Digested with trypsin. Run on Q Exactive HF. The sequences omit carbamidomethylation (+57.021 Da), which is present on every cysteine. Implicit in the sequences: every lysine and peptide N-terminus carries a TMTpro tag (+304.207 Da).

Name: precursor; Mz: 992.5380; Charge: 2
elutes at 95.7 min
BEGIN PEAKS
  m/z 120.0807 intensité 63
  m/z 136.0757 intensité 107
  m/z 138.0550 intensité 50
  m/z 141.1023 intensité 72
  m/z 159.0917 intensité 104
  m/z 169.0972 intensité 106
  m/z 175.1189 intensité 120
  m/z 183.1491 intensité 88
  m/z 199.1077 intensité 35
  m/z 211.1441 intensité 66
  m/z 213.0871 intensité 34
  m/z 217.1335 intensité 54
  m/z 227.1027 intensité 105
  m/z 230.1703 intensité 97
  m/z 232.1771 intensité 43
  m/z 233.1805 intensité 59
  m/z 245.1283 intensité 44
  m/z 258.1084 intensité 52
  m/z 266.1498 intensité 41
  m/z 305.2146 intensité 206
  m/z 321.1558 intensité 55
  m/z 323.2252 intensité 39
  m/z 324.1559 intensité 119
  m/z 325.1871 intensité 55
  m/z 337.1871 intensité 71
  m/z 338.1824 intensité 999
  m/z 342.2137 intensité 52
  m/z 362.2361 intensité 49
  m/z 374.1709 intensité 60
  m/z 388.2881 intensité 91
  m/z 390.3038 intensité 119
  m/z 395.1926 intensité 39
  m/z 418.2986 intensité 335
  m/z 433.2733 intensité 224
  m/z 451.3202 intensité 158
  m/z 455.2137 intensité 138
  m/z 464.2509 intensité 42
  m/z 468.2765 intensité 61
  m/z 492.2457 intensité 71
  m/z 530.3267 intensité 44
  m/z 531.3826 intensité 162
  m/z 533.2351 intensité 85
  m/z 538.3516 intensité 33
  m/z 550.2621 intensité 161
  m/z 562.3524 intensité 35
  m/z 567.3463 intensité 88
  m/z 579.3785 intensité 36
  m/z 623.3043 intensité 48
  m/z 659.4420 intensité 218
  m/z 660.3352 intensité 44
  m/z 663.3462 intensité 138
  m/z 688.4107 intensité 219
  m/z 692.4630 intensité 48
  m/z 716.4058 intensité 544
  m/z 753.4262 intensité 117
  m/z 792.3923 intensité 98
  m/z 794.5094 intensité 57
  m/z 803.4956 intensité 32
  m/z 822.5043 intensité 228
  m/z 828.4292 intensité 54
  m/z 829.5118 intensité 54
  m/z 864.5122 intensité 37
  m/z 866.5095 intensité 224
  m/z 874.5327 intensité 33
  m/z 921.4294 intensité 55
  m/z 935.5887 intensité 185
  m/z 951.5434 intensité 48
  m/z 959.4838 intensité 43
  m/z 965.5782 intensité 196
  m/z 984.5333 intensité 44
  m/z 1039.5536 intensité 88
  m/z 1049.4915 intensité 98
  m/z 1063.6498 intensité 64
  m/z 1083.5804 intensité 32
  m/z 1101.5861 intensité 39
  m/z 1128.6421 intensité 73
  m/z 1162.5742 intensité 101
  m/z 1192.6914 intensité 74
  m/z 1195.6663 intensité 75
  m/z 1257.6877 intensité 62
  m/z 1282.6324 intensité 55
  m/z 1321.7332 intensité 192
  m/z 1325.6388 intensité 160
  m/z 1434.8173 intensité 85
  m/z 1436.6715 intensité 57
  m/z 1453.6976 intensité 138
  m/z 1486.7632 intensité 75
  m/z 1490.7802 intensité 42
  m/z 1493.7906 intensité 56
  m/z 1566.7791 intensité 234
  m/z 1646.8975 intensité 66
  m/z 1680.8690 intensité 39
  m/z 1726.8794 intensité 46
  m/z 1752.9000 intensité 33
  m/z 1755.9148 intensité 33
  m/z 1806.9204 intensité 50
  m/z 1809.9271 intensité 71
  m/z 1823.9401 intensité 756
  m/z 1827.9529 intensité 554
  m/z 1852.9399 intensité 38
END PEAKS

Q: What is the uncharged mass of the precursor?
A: Applying (m/z − 1.00728) × 2 yields 1983.061 Da.

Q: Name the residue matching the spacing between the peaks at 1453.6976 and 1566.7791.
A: Difference 113.0815, in line with leucine or isoleucine (L/I) (residue mass 113.0841).

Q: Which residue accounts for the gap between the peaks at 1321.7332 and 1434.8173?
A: The spacing of 113.0841 matches leucine or isoleucine (L/I), whose residue mass is 113.0841.

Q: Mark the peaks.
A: y1 +R = 175.12, y2 +Y = 338.18, y4 +PD = 550.26, y5 +I = 663.35, y6 +E = 792.39, y7 +E = 921.43, y8 +Q = 1049.49, y9 +I = 1162.57, y10 +Y = 1325.64, y11 +Q = 1453.70, y12 +L = 1566.78, b1 +L = 418.30, b2 +L = 531.38, b3 +Q = 659.44, b4 +Y = 822.50, b5 +I = 935.59, b6 +Q = 1063.65, b7 +E = 1192.69, b8 +E = 1321.73, b9 +I = 1434.82, b11 +PD = 1646.90, y2-NH3 = 321.16, y4-NH3 = 533.24, y11-NH3 = 1436.67, a1 = 390.30, a4 = 794.51, internal EIPD = 455.21, imm(Y) = 136.08, tag ion = 305.21

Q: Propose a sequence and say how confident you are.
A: LLQYIQEEIPDYR, 0.99

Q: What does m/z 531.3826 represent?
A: You are looking at b2 at m/z 531.3826, which corresponds to the first 2 residues (LL), charge 1+.

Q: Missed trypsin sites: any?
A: The peptide contains none.

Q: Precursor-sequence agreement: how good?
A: Error -1.2 ppm vs. calculated m/z 992.5392.

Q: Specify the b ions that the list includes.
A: b1, b2, b3, b4, b5, b6, b7, b8, b9 and b11.